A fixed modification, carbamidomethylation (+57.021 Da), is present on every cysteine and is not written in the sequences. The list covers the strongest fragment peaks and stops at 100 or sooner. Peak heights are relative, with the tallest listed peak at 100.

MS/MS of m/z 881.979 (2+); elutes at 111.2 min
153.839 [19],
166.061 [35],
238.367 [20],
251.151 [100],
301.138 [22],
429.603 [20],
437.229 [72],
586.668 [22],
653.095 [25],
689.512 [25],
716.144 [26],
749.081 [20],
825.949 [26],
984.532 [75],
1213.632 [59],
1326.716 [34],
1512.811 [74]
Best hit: IHWLTQPVEVIGNEK
Conf.: strong
Elemental formula: C81H127N21O23
Explained intensity: 61%
Backbone bonds with an ion: 4 of 14
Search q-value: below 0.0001
Protein: Glutamate synthase small subunit gltD (gltD, O67845)
Location: 345-359
Observed mass: 1761.943 Da
Peak labels:
* 251.151 = b2
* 437.229 = b3
* 984.532 = y9
* 1213.632 = y11
* 1326.716 = y12
* 1512.811 = y13

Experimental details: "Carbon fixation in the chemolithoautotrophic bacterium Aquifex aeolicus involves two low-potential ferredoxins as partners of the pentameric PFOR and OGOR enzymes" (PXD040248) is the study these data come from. Sample origin: Aquifex aeolicus. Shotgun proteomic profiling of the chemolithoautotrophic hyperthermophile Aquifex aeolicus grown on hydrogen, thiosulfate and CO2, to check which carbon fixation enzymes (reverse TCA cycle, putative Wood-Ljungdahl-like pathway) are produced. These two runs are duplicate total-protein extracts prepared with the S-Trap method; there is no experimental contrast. Digestion enzyme: trypsin. Acquired on Q Exactive with HCD.